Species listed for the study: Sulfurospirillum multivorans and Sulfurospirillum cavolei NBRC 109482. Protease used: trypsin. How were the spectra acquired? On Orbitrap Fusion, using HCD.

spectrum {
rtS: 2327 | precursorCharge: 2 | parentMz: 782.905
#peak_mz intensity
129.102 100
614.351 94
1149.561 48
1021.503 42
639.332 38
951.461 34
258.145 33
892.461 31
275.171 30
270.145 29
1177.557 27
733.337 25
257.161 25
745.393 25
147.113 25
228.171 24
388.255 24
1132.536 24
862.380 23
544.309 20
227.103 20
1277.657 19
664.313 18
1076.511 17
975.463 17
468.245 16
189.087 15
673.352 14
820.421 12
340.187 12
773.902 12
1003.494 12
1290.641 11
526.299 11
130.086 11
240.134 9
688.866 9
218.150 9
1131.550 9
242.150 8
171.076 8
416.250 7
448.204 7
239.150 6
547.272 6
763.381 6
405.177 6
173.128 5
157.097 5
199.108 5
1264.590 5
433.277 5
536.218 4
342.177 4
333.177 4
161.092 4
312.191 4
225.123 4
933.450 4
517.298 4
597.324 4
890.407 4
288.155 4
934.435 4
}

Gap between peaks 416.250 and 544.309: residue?
The spacing comes out at 128.059. That corresponds to glutamine (Q), residue mass 128.059.

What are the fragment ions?
147.113 is y1+; 275.171 is y2+; 388.255 is y3+; 517.298 is y4+; 614.351 is y5+; 745.393 is y6+; 892.461 is y7+; 1021.503 is y8+; 1149.561 is y9+; 1277.657 is y10+; 639.332 is y10++; 688.866 is y11++; 189.087 is b2+; 288.155 is b3+; 416.250 is b4+; 544.309 is b5+; 673.352 is b6+; 820.421 is b7+; 951.461 is b8+; 1177.557 is b10+; 1290.641 is b11+; 129.102 is y1-H2O+; 130.086 is y1-NH3+; 257.161 is y2-H2O+; 258.145 is y2-NH3+; 597.324 is y5-NH3+; 1003.494 is y8-H2O+; 1131.550 is y9-H2O+; 1132.536 is y9-NH3+; 171.076 is b2-H2O+; 270.145 is b3-H2O+; 526.299 is b5-H2O+; 933.450 is b8-H2O+; 934.435 is b8-NH3+; 161.092 is a2+; 773.902 is p-H2O++; 199.108 is int(PE-CO); 227.103 is int(PE); 228.171 is int(VK); 242.150 is int(IQ); 340.187 is int(PEI); 405.177 is int(QEF); 468.245 is int(PEIQ); 536.218 is int(QEFM)

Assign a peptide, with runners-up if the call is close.
STVKQEFMPEIQK - 99%
Another precursor seems to contribute: VGSGSTTLEGEVDDAK (2+), giving 157.097 is b2+; 218.150 is y2+; 333.177 is y3+; 448.204 is y4+; 547.272 is y5+; 733.337 is y7+; 862.380 is y8+; 975.463 is y9+; 1076.511 is y10+; 1264.590 is y12+